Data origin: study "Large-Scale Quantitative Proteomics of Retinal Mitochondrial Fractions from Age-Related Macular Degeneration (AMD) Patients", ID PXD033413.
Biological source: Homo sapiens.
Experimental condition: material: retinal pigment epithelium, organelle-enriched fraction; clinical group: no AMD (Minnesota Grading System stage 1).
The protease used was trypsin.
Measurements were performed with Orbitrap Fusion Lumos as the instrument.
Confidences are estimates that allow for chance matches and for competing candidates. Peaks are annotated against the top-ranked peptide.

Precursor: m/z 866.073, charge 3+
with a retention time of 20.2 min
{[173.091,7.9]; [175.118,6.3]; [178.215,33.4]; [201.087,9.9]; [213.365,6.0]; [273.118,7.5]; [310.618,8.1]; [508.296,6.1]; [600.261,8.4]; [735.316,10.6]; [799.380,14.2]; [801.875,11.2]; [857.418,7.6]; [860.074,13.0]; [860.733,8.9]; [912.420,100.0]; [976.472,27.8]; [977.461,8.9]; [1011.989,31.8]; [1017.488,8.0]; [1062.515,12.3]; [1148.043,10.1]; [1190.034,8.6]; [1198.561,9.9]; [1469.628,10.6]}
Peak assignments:
* 175.118 = y1
* 1469.628 = y15
* 735.316 = y15++
* 912.420 = y18++
* 976.472 = y19++
* 1011.989 = y20++
* 1062.515 = y21++
* 1148.043 = y23++
* 1198.561 = y24++
* 799.380 = y24+++
* 201.087 = b2
* 1190.034 = y24-NH3++
* 173.091 = a2
* 860.074 = prec-H2O+++
* 273.118 = TGN internal
Best hit: AETGNTAKPTRPPSESSSSTSSSSSR (very likely, 90%)
Molecular formula: C101H170N34O46
Bonds covered: 8 of 25
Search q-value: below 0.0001
Species: Homo sapiens
Precursor neutral mass: 2595.197 Da